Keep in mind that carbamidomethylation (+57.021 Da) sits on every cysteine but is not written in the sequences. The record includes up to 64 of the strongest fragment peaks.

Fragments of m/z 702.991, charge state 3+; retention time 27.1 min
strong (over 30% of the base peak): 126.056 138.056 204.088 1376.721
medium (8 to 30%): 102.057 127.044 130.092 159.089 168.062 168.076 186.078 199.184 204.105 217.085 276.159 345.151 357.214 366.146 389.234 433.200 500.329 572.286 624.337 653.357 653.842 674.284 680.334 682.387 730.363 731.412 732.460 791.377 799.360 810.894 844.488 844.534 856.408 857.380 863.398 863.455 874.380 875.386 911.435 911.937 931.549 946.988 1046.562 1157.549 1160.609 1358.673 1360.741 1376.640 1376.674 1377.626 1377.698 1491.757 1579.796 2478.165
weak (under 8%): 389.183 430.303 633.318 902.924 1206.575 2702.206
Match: DTN[+730.2644]DSLTQLLEK 90%
Backbone bonds with an ion: 6 of 11
Protein's organism: Opisthorchis viverrini
Residues whose order the peaks leave open: D1-T2, S5-Q8, E11-K12
Annotation: 102.057 imm. E; 138.056 ox HexNAc fragment; 186.078 ox HexNAc-H2O; 204.088 ox HexNAc; 217.085 b2; 276.159 y2; 357.214 y6-H2O++; 366.146 ox HexHexNAc; 389.234 y3; 857.380 b8-H2O; 875.386 b8; 931.549 y8; 1046.562 y9; 1160.609 y10; 1376.674 Y0; 1579.796 Y1

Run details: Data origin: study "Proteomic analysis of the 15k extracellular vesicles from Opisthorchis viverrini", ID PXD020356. Organism of origin: Opisthorchis viverrini. The sample: material: extracellular vesicles pelleting at 15,000 g (microvesicles); extract: EV cargo (luminal) proteins. The proteins underwent trypsin digestion. MS/MS acquired on TripleTOF 6600.